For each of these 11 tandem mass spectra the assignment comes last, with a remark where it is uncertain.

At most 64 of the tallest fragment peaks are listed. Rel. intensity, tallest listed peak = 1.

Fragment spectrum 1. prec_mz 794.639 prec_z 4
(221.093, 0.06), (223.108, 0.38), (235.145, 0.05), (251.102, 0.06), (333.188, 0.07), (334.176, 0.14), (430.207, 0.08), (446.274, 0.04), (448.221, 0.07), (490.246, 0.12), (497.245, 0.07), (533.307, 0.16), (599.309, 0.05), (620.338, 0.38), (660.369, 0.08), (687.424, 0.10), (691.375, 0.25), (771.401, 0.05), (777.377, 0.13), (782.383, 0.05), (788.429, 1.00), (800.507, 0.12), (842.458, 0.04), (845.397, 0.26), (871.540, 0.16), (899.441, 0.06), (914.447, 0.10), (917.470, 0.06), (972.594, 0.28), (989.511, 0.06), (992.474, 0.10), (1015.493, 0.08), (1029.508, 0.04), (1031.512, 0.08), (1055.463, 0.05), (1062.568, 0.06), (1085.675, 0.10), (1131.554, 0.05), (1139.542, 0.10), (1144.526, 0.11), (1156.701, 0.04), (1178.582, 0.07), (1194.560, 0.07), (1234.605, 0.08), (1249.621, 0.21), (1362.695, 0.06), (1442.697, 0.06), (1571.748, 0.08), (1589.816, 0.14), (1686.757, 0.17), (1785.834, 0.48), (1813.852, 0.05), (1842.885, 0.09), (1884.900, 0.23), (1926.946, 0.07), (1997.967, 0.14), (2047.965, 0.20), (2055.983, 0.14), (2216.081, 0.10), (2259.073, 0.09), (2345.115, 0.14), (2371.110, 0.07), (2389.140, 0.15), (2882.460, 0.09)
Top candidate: SYGK[+43.0058]IHLFMGGVGNDGHIAFNEPASSLASR
Probability: 0.85
Runners-up: none in contention
Protein: Glucosamine-6-phosphate deaminase (nagB, A0A7H8UJ96)
Fragment annotation: 333.188 = y3 +ASR; 446.274 = y4 +L; 533.307 = y5 +S; 620.338 = y6 +S; 691.375 = y7 +A; 788.429 = y8 +P; 917.470 = y9 +E; 1031.512 = y10 +N; 1178.582 = y11 +F; 1249.621 = y12 +A; 1362.695 = y13 +I; 1785.834 = y17; 1842.885 = y18 +G; 2055.983 = y21 +GGV; 251.102 = b2 +SY; 842.458 = b7; 989.511 = b8 +F; 1234.605 = b11 +MGG; 1813.852 = b17; 1926.946 = b18 +I; 1997.967 = b19 +A; 2259.073 = b21 +FN; 1194.560 = b22^2 +E; 771.401 = y8-17; 2371.110 = b22-17; 223.108 = a2; 221.093 = internal YG

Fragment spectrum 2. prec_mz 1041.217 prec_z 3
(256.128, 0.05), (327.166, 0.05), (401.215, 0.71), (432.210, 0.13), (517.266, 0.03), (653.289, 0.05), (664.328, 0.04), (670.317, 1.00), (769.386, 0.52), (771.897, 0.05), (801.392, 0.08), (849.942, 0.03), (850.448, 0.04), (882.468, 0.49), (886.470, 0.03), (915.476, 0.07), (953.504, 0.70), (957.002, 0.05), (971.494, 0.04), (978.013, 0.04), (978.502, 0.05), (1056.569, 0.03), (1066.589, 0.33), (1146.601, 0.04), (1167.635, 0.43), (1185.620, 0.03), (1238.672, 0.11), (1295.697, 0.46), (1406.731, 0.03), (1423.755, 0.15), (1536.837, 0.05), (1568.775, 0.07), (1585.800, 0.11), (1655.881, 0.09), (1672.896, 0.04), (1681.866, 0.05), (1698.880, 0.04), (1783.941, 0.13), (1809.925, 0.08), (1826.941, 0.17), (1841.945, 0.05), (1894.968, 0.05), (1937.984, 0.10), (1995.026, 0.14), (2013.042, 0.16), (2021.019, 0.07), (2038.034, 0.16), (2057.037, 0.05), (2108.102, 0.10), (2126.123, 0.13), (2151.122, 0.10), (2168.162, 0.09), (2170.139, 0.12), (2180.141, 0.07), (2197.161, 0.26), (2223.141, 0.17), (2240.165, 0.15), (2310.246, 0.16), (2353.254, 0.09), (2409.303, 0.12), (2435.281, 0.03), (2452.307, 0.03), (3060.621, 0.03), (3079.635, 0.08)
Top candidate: SKSDVFHLGLTK[+43.0058]NDLQGATLAIVPGDPER
Probability: 0.85
Runners-up: none in contention
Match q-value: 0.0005
Fragment annotation: 401.215 = y3 +PER; 670.317 = y6 +PGD; 769.386 = y7 +V; 882.468 = y8 +I; 953.504 = y9 +A; 1066.589 = y10 +L; 1167.635 = y11 +T; 1238.672 = y12 +A; 1295.697 = y13 +G; 1423.755 = y14 +Q; 1536.837 = y15 +L; 2038.034 = y19; 2151.122 = y20 +L; 517.266 = b5; 664.328 = b6 +F; 801.392 = b7 +H; 971.494 = b9 +LG; 1185.620 = b11 +LT; 1585.800 = b14 +K[+43.0058]ND; 1698.880 = b15 +L; 849.942 = b15^2; 1826.941 = b16 +Q; 978.013 = b18^2 +GA; 2240.165 = b21 +TLA; 2353.254 = b22 +I; 2452.307 = b23 +V; 653.289 = y6-17; 1406.731 = y14-17; 2021.019 = y19-17; 1568.775 = b14-17; 1681.866 = b15-17; 1809.925 = b16-17; 1937.984 = b18-17; 2223.141 = b21-17; 2435.281 = b23-17; 850.448 = b15^2 13C

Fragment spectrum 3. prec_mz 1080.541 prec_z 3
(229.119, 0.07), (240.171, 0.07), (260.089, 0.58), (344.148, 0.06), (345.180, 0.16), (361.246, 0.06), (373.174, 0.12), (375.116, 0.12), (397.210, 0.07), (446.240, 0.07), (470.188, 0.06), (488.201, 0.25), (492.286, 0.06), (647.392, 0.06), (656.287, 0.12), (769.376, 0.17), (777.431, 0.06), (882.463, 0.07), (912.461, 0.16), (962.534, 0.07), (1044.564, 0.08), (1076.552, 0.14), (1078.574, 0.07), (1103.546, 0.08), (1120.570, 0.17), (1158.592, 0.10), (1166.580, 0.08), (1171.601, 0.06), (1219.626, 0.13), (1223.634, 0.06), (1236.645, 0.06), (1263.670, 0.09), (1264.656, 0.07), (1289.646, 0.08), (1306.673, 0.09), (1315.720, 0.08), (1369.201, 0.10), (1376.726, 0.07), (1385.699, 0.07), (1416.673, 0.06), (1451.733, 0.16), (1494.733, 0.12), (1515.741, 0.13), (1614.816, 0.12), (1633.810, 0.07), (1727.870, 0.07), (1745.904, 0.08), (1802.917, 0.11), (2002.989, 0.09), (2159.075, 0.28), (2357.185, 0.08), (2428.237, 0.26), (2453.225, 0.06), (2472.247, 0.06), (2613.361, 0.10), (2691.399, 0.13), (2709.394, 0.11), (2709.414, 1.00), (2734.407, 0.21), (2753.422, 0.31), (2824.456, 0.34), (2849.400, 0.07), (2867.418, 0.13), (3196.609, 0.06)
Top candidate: SGDIDPAIIFHLHDTLGMSVDDINK[+43.0058]MLTK
Probability: 0.85
Runners-up: none in contention
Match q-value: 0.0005 | Protein: Acetate kinase (ackA, A0ABD0BSG2)
Fragment annotation: 361.246 = y3 +LTK; 492.286 = y4 +M; 777.431 = y6 +NK[+43.0058]; 1120.570 = y9 +DDI; 1219.626 = y10 +V; 1306.673 = y11 +S; 1494.733 = y13 +GM; 912.461 = y16^2 +DTL; 1376.726 = y24^2; 2867.418 = y25 +D; 260.089 = b3 +SGD; 373.174 = b4 +I; 488.201 = b5 +D; 656.287 = b7 +PA; 769.376 = b8 +I; 882.463 = b9 +I; 1166.580 = b11 +FH; 1745.904 = b16; 1802.917 = b17 +G; 1103.546 = y9-17; 1289.646 = y11-17; 2453.225 = y21-18; 2734.407 = y24-18; 470.188 = b5-18; 1614.816 = b15-18; 1727.870 = b16-18; 2002.989 = b19-18; 345.180 = a4; 229.119 = internal DI; 344.148 = internal DID; 397.210 = internal IDPA

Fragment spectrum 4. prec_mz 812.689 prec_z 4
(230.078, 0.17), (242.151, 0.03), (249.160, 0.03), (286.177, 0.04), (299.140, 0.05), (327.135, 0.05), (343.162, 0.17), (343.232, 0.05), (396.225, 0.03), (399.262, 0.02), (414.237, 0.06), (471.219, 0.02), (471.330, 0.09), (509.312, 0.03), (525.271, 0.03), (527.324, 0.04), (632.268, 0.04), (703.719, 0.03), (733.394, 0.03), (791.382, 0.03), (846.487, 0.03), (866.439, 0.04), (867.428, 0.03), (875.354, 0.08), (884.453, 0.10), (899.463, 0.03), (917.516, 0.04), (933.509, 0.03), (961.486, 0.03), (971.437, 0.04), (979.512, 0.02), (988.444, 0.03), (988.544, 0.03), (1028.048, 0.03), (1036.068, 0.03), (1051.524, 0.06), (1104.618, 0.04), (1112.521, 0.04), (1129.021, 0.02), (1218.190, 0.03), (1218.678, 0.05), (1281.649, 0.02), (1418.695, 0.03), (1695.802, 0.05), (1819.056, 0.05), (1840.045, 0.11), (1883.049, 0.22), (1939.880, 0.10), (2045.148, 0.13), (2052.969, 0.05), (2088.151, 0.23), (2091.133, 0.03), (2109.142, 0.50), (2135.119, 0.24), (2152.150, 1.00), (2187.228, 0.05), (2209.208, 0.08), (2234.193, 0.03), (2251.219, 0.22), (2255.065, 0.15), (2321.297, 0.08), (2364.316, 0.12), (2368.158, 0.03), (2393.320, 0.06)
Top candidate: NDLQGATLAIVPGDPERVEK[+43.0058]IAALM[+15.9949]DKPVK
Probability: 0.80
Runners-up: none in contention
Fragment annotation: 343.232 = y3 +PVK; 471.330 = y4 +K; 733.394 = y6 +M[+15.9949]D; 846.487 = y7 +L; 917.516 = y8 +A; 988.544 = y9 +A; 1883.049 = y16; 1028.048 = y18^2 +GD; 2152.150 = y19 +P; 2251.219 = y20 +V; 2364.316 = y21 +I; 230.078 = b2 +ND; 343.162 = b3 +L; 471.219 = b4 +Q; 884.453 = b9; 1819.056 = y16-64; 933.509 = y16-17^2; 2088.151 = y19-64; 2135.119 = y19-17; 2187.228 = y20-64; 2234.193 = y20-17; 866.439 = b9-18; 867.428 = b9-17; 979.512 = b10-18; 242.151 = internal LQ; 286.177 = internal ATL; 396.225 = internal EK[+43.0058]I-18; 399.262 = internal TLAI; 414.237 = internal EK[+43.0058]I

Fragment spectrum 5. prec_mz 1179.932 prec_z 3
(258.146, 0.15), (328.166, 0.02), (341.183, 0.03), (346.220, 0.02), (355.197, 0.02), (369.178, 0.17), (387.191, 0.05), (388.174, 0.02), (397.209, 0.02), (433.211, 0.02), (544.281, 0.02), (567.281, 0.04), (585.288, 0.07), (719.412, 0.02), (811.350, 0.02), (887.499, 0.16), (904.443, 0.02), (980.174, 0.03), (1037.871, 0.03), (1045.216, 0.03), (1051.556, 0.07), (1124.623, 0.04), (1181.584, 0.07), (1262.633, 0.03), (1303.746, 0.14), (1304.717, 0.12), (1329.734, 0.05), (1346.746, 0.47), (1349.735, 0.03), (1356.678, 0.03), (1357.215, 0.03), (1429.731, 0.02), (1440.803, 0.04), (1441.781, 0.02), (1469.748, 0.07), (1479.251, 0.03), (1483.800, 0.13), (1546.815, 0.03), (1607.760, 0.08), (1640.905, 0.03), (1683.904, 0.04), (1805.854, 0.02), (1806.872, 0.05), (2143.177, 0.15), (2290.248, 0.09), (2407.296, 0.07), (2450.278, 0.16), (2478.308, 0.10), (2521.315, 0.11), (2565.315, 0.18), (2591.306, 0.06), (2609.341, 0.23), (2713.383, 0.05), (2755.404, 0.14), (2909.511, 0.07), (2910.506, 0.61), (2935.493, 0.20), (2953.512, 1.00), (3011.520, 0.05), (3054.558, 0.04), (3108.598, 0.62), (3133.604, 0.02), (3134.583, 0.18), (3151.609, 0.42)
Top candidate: GVTEPTPTFSAC[+57.0215]FGAAFLSLHPTQYAEVLVK[+43.0058]R
Probability: 0.30
Runners-up: none in contention
Fragment annotation: 346.220 = y2 +K[+43.0058]R; 1346.746 = y11; 1483.800 = y12 +H; 1683.904 = y14 +SL; 2143.177 = y19; 2290.248 = y20 +F; 2450.278 = y21 +C[+57.0215]; 2521.315 = y22 +A; 2755.404 = y24 +FS; 2953.512 = y26 +PT; 3054.558 = y27 +T; 3151.609 = y28 +P; 258.146 = b3 +GVT; 387.191 = b4 +E; 585.288 = b6 +PT; 1329.734 = y11-17; 2591.306 = y23-17; 2935.493 = y26-18; 3133.604 = y28-18; 3134.583 = y28-17; 369.178 = b4-18; 567.281 = b6-18; 397.209 = internal PTPT; 433.211 = internal PTFS; 544.281 = internal PTPTF

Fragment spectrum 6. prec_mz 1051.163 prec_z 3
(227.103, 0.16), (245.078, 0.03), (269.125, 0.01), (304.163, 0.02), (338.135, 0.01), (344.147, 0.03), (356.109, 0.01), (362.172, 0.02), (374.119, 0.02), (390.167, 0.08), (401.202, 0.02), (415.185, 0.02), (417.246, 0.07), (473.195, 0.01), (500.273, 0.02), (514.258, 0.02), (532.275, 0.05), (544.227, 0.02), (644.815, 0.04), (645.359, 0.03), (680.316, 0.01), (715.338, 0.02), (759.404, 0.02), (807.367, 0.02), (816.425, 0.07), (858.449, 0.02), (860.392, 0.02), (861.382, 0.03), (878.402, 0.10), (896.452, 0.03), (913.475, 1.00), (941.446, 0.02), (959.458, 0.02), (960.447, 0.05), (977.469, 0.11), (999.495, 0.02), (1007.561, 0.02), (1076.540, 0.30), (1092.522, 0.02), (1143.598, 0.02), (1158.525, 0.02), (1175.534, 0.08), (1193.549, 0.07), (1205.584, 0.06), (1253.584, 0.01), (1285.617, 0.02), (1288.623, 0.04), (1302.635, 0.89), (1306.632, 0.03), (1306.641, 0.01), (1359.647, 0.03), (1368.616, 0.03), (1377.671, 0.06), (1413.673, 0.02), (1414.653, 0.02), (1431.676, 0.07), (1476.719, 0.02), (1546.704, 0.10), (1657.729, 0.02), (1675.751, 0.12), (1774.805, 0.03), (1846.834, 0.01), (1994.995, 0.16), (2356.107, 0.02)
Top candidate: VASGAGASNYVN[+0.9840]TIAVEDEPEYPGNLDLER
Probability: 0.95
Runners-up: none in contention
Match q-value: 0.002
Fragment annotation: 304.163 = y2 +ER; 417.246 = y3 +L; 532.275 = y4 +D; 645.359 = y5 +L; 759.404 = y6 +N; 816.425 = y7 +G; 913.475 = y8 +P; 1076.540 = y9 +Y; 1205.584 = y10 +E; 1302.635 = y11 +P; 1431.676 = y12 +E; 1546.704 = y13 +D; 1675.751 = y14 +E; 1774.805 = y15 +V; 514.258 = b7; 715.338 = b9 +SN; 878.402 = b10 +Y; 977.469 = b11 +V; 1193.549 = b13 +N[+0.9840]T; 1306.632 = b14 +I; 1377.671 = b15 +A; 896.452 = y8-17; 1285.617 = y11-17; 1413.673 = y12-18; 1414.653 = y12-17; 1657.729 = y14-18; 860.392 = b10-18; 861.382 = b10-17; 959.458 = b11-18; 960.447 = b11-17; 1175.534 = b13-18; 1288.623 = b14-18; 1359.647 = b15-18; 227.103 = internal EP; 245.078 = internal ED; 269.125 = internal PGN; 344.147 = internal VED; 356.109 = internal EDE-18; 374.119 = internal EDE; 390.167 = internal PEY; 401.202 = internal N[+0.9840]TIA; 415.185 = internal AVED

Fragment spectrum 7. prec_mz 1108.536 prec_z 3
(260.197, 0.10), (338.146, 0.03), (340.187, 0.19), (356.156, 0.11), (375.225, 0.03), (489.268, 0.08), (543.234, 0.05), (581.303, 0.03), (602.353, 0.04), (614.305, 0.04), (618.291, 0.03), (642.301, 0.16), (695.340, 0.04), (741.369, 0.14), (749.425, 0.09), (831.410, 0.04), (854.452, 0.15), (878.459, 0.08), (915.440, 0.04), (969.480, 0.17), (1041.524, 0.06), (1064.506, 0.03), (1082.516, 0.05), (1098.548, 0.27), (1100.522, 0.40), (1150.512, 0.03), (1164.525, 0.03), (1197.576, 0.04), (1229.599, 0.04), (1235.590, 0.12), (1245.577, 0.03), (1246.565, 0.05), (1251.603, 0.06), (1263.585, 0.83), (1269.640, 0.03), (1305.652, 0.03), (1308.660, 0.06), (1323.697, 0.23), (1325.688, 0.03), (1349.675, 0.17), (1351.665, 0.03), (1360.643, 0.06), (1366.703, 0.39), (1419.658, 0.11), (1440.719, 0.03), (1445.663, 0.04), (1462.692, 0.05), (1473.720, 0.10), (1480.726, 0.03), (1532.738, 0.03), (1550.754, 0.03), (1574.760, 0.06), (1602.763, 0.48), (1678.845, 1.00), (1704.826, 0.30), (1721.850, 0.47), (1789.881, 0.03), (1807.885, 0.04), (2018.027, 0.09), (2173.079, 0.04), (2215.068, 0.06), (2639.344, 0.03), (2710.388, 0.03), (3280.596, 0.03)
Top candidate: GQYGHVVIDMYPLEPGSNPK[+43.0058]GYEFINDIK
Probability: 0.90
Runners-up: none in contention
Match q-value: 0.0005
Fragment annotation: 260.197 = y2 +IK; 375.225 = y3 +D; 489.268 = y4 +N; 602.353 = y5 +I; 749.425 = y6 +F; 878.459 = y7 +E; 1041.524 = y8 +Y; 1098.548 = y9 +G; 1269.640 = y10 +K[+43.0058]; 1366.703 = y11 +P; 1721.850 = y15; 1235.590 = y21^2; 543.234 = b5; 642.301 = b6 +V; 741.369 = b7 +V; 854.452 = b8 +I; 969.480 = b9 +D; 1100.522 = b10 +M; 1263.585 = b11 +Y; 1360.643 = b12 +P; 1473.720 = b13 +L; 1602.763 = b14 +E; 1349.675 = y11-17; 1550.754 = y13-17; 1704.826 = y15-17; 1082.516 = b10-18; 1245.577 = b11-18; 1246.565 = b11-17; 614.305 = a6; 1574.760 = a14; 340.187 = internal PLE; 356.156 = internal PGSN; 618.291 = internal PK[+43.0058]GYE

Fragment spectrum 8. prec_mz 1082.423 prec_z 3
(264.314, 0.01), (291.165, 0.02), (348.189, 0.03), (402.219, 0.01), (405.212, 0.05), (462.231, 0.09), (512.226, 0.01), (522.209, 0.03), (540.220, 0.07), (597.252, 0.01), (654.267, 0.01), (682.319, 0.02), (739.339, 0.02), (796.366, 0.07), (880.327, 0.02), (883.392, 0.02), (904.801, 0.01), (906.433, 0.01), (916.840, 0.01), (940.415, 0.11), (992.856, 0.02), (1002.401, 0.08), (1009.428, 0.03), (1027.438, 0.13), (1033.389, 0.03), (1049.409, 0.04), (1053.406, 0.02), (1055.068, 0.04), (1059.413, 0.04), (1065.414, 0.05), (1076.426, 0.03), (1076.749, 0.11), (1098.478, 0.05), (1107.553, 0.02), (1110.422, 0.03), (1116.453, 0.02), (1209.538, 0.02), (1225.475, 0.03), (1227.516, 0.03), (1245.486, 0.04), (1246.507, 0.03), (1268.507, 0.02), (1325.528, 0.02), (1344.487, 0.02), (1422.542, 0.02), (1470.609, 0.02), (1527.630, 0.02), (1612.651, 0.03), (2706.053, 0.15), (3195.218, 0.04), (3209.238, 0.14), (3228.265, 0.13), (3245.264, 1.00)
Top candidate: GGSGGSHGGGSGFGGESGGSYGGGEEASGSGGGYGGGSGK with a sodium ion in place of a proton (+21.982 Da) (unlocalised)
Probability: 0.90
Runners-up: none in contention
Protein: Keratin, type I cytoskeletal 9 (KRT9, P35527)
Fragment annotation: 291.165 = y3 +SGK; 348.189 = y4 +G; 405.212 = y5 +G; 462.231 = y6 +G; 682.319 = y8 +GY; 739.339 = y9 +G; 796.366 = y10 +G; 883.392 = y11 +S; 940.415 = y12 +G; 1027.438 = y13 +S; 1098.478 = y14 +A; 1227.516 = y15 +E; 1470.609 = y18 +GGE; 1527.630 = y19 +G; 1065.414 = y25^2; 2706.053 = y33; 540.220 = b7; 654.267 = b9 +GG; 1002.401 = b13; 1059.413 = b14 +G; 1116.453 = b15 +G; 916.840 = b23^2; 1225.475 = b30^2; 1009.428 = y13-18; 522.209 = b7-18; 512.226 = a7; 1076.426 = p-18^3; 1076.749 = p-17^3; 3245.264 = p

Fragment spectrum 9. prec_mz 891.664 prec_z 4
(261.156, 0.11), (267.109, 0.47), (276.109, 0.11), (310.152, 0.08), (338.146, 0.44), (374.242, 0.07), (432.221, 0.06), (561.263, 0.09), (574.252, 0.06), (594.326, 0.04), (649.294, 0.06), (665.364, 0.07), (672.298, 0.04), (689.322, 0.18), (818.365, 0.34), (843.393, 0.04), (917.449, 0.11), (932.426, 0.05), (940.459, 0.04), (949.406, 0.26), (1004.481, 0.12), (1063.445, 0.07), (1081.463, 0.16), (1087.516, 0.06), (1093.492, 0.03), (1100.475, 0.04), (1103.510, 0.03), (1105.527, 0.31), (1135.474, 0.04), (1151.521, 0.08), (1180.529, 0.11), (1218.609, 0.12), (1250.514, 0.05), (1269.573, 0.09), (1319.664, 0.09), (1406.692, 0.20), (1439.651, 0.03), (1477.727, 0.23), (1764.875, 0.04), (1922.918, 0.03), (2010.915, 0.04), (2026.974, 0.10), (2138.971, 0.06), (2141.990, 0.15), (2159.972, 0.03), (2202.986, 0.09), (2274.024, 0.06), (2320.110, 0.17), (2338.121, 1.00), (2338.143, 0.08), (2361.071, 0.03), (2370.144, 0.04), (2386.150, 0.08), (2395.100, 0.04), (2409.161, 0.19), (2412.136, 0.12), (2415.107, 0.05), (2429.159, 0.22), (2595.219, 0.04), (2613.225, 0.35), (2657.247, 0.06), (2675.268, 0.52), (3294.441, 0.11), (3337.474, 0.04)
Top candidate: ILFYTGVNHK[+43.0058]IGEVHDGAATM[+15.9949]DWMEQEQER
Probability: 0.30
Runners-up: none in contention
Fragment annotation: 432.221 = y3 +QER; 561.263 = y4 +E; 689.322 = y5 +Q; 818.365 = y6 +E; 949.406 = y7 +M; 1250.514 = y9 +DW; 3337.474 = y28; 374.242 = b3 +ILF; 665.364 = b11^2; 2429.159 = b22; 672.298 = y5-17; 2412.136 = b22-17

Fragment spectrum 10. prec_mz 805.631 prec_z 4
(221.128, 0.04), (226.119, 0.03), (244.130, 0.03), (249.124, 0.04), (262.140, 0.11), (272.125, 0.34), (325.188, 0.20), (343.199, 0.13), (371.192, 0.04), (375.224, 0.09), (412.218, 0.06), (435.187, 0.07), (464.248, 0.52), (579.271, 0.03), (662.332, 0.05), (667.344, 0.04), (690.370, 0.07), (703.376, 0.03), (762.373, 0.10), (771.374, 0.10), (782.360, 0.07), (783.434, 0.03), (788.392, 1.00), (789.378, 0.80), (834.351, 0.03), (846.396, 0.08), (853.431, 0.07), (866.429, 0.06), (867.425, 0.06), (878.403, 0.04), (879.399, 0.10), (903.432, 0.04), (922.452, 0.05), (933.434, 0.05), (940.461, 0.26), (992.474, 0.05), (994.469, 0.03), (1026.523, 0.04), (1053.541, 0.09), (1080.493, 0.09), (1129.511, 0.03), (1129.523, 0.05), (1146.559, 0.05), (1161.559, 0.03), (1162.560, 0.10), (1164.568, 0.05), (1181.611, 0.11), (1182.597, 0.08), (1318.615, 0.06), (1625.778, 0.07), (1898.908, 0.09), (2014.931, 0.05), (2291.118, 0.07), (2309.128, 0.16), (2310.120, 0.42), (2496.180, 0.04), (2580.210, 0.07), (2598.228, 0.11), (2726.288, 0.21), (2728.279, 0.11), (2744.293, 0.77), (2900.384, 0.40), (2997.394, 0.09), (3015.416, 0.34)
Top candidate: VDGVFTADPAK[+57.0215]DPSATMYDQLSYSEVLDK
Probability: 0.15
Runners-up: VDGVFTADPAKD[+57.0215]PSATMYDQLSYSEVLDK [0.10]; VDGVFTAD[+57.0215]PAKDPSATMYDQLSYSEVLDK [0.05]; VDGVFTADPAKDPSATM[+57.0215]YDQLSYSEVLDK [0.05]
Fragment annotation (best match): 262.140 = y2 +DK; 375.224 = y3 +L; 690.370 = y6 +SEV; 853.431 = y7 +Y; 940.461 = y8 +S; 1053.541 = y9 +L; 1181.611 = y10 +Q; 846.396 = y14^2; 272.125 = b3 +VDG; 371.192 = b4 +V; 922.452 = y8-18; 244.130 = a3; 343.199 = a4

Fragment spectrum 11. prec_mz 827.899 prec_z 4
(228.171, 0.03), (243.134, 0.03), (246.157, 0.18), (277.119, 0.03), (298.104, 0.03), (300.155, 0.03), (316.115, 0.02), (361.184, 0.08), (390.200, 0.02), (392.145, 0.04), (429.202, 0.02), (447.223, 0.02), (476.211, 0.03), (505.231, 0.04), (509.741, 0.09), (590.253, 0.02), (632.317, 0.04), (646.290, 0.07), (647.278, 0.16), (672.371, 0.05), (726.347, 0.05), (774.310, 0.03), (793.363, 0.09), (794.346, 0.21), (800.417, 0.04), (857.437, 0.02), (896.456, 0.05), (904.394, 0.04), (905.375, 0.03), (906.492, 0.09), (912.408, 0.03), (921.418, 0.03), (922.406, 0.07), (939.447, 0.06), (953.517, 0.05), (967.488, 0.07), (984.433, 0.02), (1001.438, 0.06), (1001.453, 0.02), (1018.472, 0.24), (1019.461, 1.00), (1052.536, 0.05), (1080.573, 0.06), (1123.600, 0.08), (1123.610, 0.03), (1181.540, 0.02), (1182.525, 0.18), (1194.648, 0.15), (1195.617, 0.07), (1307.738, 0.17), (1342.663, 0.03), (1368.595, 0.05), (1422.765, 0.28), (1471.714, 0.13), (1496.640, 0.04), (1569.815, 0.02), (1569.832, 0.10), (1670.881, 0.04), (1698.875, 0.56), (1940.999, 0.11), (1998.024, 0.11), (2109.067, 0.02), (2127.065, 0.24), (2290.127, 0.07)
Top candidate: VKPIRDEDGLAIDFEIEGEYPQFGNN[+0.9840]DAR
Probability: 0.95
Runners-up: none in contention
Fragment annotation: 246.157 = y2 +AR; 361.184 = y3 +D; 476.211 = y4 +N[+0.9840]; 590.253 = y5 +N; 647.278 = y6 +G; 794.346 = y7 +F; 922.406 = y8 +Q; 1019.461 = y9 +P; 1182.525 = y10 +Y; 1368.595 = y12 +GE; 1001.438 = y17^2; 228.171 = b2 +VK; 953.517 = b8; 1123.610 = b10 +GL; 1194.648 = b11 +A; 1307.738 = b12 +I; 1422.765 = b13 +D; 1569.832 = b14 +F; 1698.875 = b15 +E; 906.492 = b16^2 +I; 1940.999 = b17 +E; 1998.024 = b18 +G; 2127.065 = b19 +E; 2290.127 = b20 +Y; 904.394 = y8-18; 905.375 = y8-17; 2109.067 = b19-18; 1670.881 = a15; 243.134 = internal EI; 277.119 = internal FE; 298.104 = internal EGE-18; 300.155 = internal AID; 316.115 = internal EGE; 392.145 = internal DFE; 429.202 = internal EIEG; 447.223 = internal AIDF; 505.231 = internal IDFE; 726.347 = internal PIRDED

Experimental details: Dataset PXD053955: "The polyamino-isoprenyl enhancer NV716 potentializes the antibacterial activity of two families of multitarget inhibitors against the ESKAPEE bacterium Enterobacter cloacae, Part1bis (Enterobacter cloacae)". The origin of the sample is Enterobacter cloacae. Digest: trypsin. The instrument in this experiment was Q Exactive Plus. Note that fragments of known charge are reported as if singly charged.